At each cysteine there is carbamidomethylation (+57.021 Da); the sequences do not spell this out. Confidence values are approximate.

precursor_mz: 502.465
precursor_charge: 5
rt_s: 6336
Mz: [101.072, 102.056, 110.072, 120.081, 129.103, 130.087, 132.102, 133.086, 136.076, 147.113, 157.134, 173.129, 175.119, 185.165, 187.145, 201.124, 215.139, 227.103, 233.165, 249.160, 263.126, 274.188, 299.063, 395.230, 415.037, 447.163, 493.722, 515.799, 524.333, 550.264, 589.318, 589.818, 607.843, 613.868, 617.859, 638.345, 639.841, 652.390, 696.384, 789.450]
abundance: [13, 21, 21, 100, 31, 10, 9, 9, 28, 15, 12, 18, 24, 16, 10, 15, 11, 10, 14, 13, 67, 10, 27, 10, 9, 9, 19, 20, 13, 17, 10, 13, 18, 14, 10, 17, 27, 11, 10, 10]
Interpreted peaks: 120.081: immonium F, 639.841: y10 2+, 175.119: y1, 102.056: immonium E, 110.072: immonium H, 515.799: y8 2+, 493.722: b8-H2O 2+, 607.843: y10-CH4SO 2+, 550.264: b9-H2O 2+, 101.072: a1, 589.818: y9 2+ M+1, 524.333: y4, 215.139: internal-LT, 652.390: y5, 589.318: y9 2+, 274.188: y2, 395.230: y6 2+, 696.384: y11 2+, 789.450: y6, 187.145: internal-LT-CO
Matches:
#1 QDFQREAELLTM(ox)LQHQHIVR (probable, 90%)
Modifications: oxidation on M12 | Calculated mass: 2507.2703 Da | Matched intensity: 52% | Bond coverage: 9 of 19 | Protein match: High affinity nerve growth factor receptor (NTRK1, P04629) | Protein positions: 555-574 | Order not fixed by the main ion series: Q1-L9, L13-Q14, H17-I18

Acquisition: Sample source (organism): Homo sapiens. Experimental condition: strain: SH-SY5Y; material: cells; genotype: tetracycline-inducible TrkA expression, induced; treatment: NGF, unstimulated control (SILAC mix); method: Q Exactive, triple SILAC labelling; extract: TrkA interactome pull-down; silac time points: 0, 5, 10 min. The peptides result from digestion with trypsin. Peptide fragmentation: HCD.